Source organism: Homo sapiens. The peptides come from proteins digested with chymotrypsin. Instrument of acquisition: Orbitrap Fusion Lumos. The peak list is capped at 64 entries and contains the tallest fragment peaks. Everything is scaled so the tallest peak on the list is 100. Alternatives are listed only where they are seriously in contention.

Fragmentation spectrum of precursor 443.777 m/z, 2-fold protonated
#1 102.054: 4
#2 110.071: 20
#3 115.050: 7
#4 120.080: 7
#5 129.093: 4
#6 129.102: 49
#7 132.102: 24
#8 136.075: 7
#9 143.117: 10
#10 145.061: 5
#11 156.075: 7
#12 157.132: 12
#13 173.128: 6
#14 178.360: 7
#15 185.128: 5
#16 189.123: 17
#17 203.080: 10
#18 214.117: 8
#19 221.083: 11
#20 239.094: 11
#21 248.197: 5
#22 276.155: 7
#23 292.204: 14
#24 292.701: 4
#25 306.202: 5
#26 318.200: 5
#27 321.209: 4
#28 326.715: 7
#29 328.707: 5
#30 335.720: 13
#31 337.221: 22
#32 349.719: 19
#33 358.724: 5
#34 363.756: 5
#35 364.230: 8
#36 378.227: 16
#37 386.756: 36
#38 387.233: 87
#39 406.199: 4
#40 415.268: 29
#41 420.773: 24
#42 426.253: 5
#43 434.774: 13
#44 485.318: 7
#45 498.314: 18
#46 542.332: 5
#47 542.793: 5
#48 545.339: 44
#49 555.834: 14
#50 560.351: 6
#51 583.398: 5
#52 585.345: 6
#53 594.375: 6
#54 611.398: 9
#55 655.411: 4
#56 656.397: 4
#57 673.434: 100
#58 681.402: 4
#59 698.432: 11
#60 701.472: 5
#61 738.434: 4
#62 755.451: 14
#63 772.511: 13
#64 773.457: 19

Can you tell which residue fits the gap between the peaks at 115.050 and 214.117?
Here the gap is 99.067, a match for valine (V) with its residue mass of 99.068.

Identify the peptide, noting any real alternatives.
GGVKRISGL (confidence 0.99)

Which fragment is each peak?
132.102 (y(1)), 189.123 (y(2)), 276.155 (y(3)), 545.339 (y(5)), 673.434 (y(6)), 337.221 (y(6)²⁺), 386.756 (y(7)²⁺), 415.268 (y(8)²⁺), 115.050 (b(2)), 214.117 (b(3)), 498.314 (b(5)), 611.398 (b(6)), 306.202 (b(6)²⁺), 698.432 (b(7)), 349.719 (b(7)²⁺), 755.451 (b(8)), 378.227 (b(8)²⁺), 328.707 (y(6)-NH3²⁺), 594.375 (b(6)-NH3), 681.402 (b(7)-NH3), 583.398 (a(6)), 434.774 (precursor-H2O²⁺), 145.061 (int SG), 485.318 (int KRIS)

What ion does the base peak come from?
m/z 673.434 is identified as y(6), representing the last 6 residues (KRISGL), charge 1+.

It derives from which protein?
Histone H4 (H4C1, P62805), residues 42 to 50.